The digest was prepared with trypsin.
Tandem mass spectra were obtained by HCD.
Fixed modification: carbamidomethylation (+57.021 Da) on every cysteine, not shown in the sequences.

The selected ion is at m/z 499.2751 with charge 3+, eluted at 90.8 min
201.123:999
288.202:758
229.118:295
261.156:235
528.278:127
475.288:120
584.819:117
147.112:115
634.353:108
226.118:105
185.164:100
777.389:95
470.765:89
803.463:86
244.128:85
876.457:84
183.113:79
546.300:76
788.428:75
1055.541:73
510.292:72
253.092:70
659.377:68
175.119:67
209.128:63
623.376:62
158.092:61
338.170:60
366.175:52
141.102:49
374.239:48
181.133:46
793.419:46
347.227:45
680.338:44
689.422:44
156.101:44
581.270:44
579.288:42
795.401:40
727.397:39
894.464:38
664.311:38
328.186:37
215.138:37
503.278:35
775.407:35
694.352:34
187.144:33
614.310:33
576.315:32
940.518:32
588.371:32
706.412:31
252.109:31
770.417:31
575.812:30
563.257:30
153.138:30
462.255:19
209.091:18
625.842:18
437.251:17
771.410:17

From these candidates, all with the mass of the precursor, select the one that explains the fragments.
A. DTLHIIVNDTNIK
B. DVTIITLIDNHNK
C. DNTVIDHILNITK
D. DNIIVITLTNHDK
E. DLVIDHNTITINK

DLVIDHNTITINK, listed as E. Matching b and y ions: 3 for A, 2 for B, 3 for C, 1 for D and 15 for E.

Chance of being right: 0.99
Explained peaks: [(147.112, "y1+"), (187.144, "int(TI-CO)"), (201.123, "a2+"), (215.138, "int(TI)"), (229.118, "b2+"), (244.128, "y2-NH3+"), (252.109, "int(HN)"), (253.092, "int(DH)"), (261.156, "y2+"), (328.186, "b3+"), (366.175, "int(IDH)"), (374.239, "y3+"), (462.255, "y8-NH3++"), (470.765, "y8++"), (475.288, "y4+"), (528.278, "y9++"), (575.812, "y10-H2O++"), (576.315, "y10-H2O++ 13C"), (584.819, "y10++"), (588.371, "y5+"), (625.842, "y11-NH3++"), (634.353, "y11++"), (689.422, "y6+"), (803.463, "y7+"), (940.518, "y8+"), (1055.541, "y9+")]